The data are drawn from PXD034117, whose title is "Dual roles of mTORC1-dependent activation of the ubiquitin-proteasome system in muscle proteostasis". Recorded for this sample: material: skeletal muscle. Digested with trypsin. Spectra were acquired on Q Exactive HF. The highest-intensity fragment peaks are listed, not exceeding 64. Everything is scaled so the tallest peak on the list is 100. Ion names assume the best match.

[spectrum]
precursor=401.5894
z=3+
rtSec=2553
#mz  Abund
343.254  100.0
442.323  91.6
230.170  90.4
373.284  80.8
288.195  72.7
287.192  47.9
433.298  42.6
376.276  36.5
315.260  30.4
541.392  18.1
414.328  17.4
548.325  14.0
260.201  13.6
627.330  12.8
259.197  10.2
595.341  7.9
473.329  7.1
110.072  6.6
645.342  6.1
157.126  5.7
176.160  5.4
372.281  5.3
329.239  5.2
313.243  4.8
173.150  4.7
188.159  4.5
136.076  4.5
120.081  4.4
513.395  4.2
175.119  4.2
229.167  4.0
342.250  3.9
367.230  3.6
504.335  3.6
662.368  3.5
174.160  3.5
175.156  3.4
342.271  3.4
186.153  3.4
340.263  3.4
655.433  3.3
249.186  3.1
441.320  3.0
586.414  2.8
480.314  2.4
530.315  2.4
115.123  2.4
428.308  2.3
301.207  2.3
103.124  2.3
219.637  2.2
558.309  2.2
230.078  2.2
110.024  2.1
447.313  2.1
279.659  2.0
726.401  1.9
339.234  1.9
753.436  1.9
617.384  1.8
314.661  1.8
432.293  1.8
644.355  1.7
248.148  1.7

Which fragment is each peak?
b(1): 343.254
b(2): 442.323
tag ion: 230.170
y(2): 433.298
y(1): 376.276
a(1): 315.260
b(3): 541.392
a(2): 414.328
y(3): 548.325
y(4)-17: 645.342
a(3): 513.395
y(4): 662.368
b(4): 655.433
y(3)-18: 530.315
ND internal: 230.078
b(5)-17: 753.436
y(4)-18: 644.355

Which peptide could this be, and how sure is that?
1) (tmt)-LVVNDGK(tmt) (99%)